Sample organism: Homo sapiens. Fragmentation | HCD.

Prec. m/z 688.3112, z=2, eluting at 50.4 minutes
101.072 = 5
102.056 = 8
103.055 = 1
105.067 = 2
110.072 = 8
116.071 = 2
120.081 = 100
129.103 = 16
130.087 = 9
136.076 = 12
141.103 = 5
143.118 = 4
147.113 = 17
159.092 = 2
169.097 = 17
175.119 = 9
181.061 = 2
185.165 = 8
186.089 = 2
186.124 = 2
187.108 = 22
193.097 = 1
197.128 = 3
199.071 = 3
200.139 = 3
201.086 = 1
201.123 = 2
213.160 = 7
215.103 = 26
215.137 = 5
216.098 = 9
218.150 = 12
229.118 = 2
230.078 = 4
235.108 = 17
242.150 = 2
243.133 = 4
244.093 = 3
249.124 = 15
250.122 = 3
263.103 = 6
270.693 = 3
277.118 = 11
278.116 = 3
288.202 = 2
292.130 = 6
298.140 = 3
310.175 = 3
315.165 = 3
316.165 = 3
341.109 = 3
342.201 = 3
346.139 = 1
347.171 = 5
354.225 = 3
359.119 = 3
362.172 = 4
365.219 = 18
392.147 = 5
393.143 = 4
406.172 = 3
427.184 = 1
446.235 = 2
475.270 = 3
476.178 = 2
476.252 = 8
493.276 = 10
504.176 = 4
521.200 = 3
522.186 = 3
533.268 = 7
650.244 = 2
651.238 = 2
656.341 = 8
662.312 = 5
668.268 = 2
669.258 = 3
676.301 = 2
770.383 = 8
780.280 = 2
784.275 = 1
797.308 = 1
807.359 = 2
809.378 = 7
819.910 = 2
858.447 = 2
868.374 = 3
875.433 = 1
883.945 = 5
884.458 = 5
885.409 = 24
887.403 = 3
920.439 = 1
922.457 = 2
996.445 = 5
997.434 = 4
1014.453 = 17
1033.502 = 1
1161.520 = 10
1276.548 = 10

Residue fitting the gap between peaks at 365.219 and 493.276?
The residue matching the gap of 128.057 is glutamine (Q), residue mass 128.059.

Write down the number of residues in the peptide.
11 residues.

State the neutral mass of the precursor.
Multiplying (m/z − 1.00728) by 2 gives a neutral mass of 1374.608 Da.

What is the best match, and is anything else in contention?
VDFEDNYQFAK [high]

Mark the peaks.
101.072 = imm(Q), 102.056 = imm(E), 120.081 = imm(F), 129.103 = y1-H2O, 130.087 = y1-NH3, 136.076 = imm(Y), 147.113 = y1, 187.108 = a2, 200.139 = y2-H2O, 201.123 = y2-NH3, 215.103 = b2, 218.150 = y2, 230.078 = internal DN, 235.108 = internal DF-CO, 249.124 = internal FE-CO, 263.103 = internal DF, 277.118 = internal FE, 278.116 = internal NY, 292.130 = internal YQ, 341.109 = internal EDN-H2O, 347.171 = internal QFA, 359.119 = internal EDN, 362.172 = b3, 365.219 = y3, 392.147 = internal DFE, 393.143 = internal DNY, 406.172 = internal NYQ, 475.270 = y4-H2O, 476.252 = y4-NH3, 493.276 = y4, 521.200 = internal DNYQ, 522.186 = internal EDNY, 656.341 = y5, 770.383 = y6, 885.409 = y7, 996.445 = y8-H2O, 997.434 = y8-NH3, 1014.453 = y8, 1161.520 = y9, 1276.548 = y10

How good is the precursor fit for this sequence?
Theoretical m/z = 688.3119, thus error = -1.0 ppm.

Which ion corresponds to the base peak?
Peak m/z 120.081 -> imm(F): the immonium ion of phenylalanine.

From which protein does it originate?
Ficolin-2 (FCN2, Q15485), residues 196 to 206.

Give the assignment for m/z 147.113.
m/z 147.113: y1, the last residue (K), charge 1+.